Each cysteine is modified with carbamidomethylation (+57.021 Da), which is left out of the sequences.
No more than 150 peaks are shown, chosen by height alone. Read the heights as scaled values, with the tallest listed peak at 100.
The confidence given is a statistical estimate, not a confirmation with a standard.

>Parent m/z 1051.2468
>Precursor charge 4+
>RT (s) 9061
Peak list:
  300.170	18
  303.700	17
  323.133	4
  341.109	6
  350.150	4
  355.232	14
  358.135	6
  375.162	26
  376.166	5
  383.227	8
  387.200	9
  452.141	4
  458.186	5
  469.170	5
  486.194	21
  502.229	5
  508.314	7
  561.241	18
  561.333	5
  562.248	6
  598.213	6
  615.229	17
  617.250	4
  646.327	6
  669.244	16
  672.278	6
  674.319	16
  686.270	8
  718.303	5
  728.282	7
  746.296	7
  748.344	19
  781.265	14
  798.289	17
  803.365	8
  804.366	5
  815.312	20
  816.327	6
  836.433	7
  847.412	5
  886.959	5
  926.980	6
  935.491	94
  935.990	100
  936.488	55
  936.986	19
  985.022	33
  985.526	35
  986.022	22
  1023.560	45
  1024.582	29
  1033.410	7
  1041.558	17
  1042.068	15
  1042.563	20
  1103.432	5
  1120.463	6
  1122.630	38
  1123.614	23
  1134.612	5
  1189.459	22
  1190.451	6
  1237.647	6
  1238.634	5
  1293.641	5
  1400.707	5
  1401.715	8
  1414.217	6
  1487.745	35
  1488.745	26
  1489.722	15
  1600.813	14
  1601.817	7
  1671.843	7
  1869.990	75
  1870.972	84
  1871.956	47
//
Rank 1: DNQQEAEPNYWIEDDSWLVPTAISYDVPFRDFTLK
Probability correct: 99%
Not ruled out: none in contention
Mods: none; Chemical formula: C192H273N45O62; Explained intensity: 72%; Bonds covered: 20 of 34; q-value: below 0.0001; Protein: Alpha-1,4 glucan phosphorylase (glgP, A0AAX1K2T9); Position in protein: 142-176; Protein's organism: Streptococcus mutans; Residues the ladder does not order: D1-Q3, P8-Y10, I12-S16, P28-D31, F32-K35
Explained peaks:
m/z 935.990: y16^2 isotope
m/z 935.491: y16^2
m/z 1869.990: y16
m/z 936.488: y16^2 2nd isotope
m/z 1023.560: y8
m/z 1122.630: y9
m/z 985.526: y17^2 isotope
m/z 1487.745: y12
m/z 985.022: y17^2
m/z 375.162: PNY internal
m/z 1488.745: y12 isotope
m/z 1189.459: b10
m/z 986.022: y17^2 2nd isotope
m/z 486.194: b4
m/z 1042.563: y18^2 2nd isotope
m/z 815.312: b7
m/z 936.986: y16^2 3rd isotope
m/z 300.170: WI internal
m/z 561.241: PNYW internal
m/z 798.289: b7-17
m/z 1041.558: y18^2
m/z 615.229: b5
m/z 669.244: b6-17
m/z 1042.068: y18^2 isotope
m/z 1600.813: y13
m/z 387.200: SWL internal
m/z 383.227: PTAI internal
m/z 803.365: PNYWIE internal
m/z 686.270: b6
m/z 1401.715: y11 isotope
m/z 508.314: y4
m/z 1671.843: y14
m/z 1601.817: y13 isotope
m/z 836.433: y14^2
m/z 598.213: b5-17
m/z 1237.647: y10
m/z 562.248: PNYW internal isotope
m/z 358.135: b3
m/z 926.980: y16-17^2
m/z 341.109: b3-17
m/z 1414.217: y24^2
m/z 1400.707: y11
m/z 804.366: PNYWIE internal isotope
m/z 886.959: y15^2
m/z 1134.612: y19^2
m/z 376.166: PNY internal isotope
m/z 469.170: b4-17
m/z 458.186: QEAE internal
m/z 502.229: DSWL internal
m/z 350.150: YW internal

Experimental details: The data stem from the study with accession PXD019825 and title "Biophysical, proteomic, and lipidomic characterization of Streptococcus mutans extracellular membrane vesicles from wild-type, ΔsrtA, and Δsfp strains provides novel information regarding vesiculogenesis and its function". The sample originates from Streptococcus mutans serotype C. Sample details: material: cytoplasmic membrane; medium: Terleckyj defined medium; genotype: srtA deletion. Cleaved with trypsin. The peptides were measured on Q Exactive HF.